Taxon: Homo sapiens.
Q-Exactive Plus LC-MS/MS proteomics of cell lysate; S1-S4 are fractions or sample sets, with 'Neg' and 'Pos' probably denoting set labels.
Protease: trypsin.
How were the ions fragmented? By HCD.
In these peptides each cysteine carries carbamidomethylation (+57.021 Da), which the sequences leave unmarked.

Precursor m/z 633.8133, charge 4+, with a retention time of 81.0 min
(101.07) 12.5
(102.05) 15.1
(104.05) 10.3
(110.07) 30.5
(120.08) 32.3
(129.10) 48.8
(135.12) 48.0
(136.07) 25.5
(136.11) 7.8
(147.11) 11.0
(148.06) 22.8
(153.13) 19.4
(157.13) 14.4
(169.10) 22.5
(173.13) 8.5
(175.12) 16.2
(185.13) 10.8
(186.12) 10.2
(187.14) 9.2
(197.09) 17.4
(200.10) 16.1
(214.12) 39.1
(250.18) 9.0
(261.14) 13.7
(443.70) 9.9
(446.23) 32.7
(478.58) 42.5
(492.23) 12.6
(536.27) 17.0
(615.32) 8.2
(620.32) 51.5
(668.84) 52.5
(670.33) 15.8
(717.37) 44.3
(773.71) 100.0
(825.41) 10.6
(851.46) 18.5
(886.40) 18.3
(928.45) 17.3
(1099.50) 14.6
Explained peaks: 175.12 = y1; 536.27 = y10++; 620.32 = y12++; 668.84 = y13++; 446.23 = y13+++; 717.37 = y14++; 478.58 = y14+++; 825.41 = y16++; 773.71 = y22+++; 214.12 = b2; 1099.50 = b10; 197.09 = b2-NH3; 186.12 = a2; 169.10 = internal PA; 200.10 = internal AQ; 670.33 = internal PFRPGD; 101.07 = imm Q; 102.05 = imm E; 104.05 = imm M; 120.08 = imm F
Peptide matches: {"VNPFRPGDSEPPPAPGAQRAQMGR": "90%"}
PTMs: none
Elemental formula: C108H170N36O33S
Monoisotopic mass: 2531.2452 Da
Protein match: Zyxin (ZYX, Q15942)
Protein's organism: Homo sapiens